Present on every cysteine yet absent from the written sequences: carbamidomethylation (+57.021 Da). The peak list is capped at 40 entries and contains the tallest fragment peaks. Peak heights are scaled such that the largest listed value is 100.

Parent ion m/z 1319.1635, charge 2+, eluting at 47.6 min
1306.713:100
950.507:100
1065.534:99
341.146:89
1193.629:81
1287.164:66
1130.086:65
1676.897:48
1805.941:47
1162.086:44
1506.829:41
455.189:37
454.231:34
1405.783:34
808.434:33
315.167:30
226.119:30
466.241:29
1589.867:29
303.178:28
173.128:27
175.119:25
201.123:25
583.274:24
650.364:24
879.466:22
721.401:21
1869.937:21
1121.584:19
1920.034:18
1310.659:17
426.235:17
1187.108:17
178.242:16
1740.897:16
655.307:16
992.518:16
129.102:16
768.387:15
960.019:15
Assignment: SINPQDIESM(+15.99)TVLKDAASAALYGAR - 0.99
Modified residues: oxidation on M10; Chemical formula: C112H185N31O40S; Monoisotopic mass: 2636.3116 Da; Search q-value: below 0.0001; Measured neutral mass: 2636.312 Da; Order not shown by the fragments: S1-I2, P4-D6, S9-M10, A20-L21, G23-A24
Ion assignments: 173.128 [a2]; 175.119 [y1]; 201.123 [b2]; 226.119 [PQ internal]; 303.178 [y3]; 315.167 [b3]; 341.146 [PQD internal]; 454.231 [PQDI internal]; 455.189 [NPQD internal]; 466.241 [y4]; 583.274 [PQDIE internal]; 650.364 [y6]; 655.307 [b6]; 721.401 [y7]; 768.387 [b7]; 808.434 [y8]; 879.466 [y9]; 950.507 [y10]; 1065.534 [y11]; 1130.086 [y22-CH4SO 2+]; 1162.086 [y22 2+]; 1193.629 [y12]; 1287.164 [parent-CH4SO 2+]; 1306.713 [y13]; 1310.659 [parent-NH3 2+]; 1405.783 [y14]; 1506.829 [y15]; 1589.867 [y16-CH4SO]; 1676.897 [y17-CH4SO]; 1740.897 [y17]; 1805.941 [y18-CH4SO]; 1869.937 [y18]

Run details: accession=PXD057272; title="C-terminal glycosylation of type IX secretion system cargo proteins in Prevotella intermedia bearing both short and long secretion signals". The sample was prepared from Prevotella intermedia ATCC 25611 = DSM 20706. The sample: strain: ATCC 25611; medium: brain-heart infusion and tryptic soy broth with hemin, vitamin K and cysteine; time: 24 h growth. The protein sample was treated with trypsin for digestion. Measurements were performed with Orbitrap Fusion Lumos as the instrument.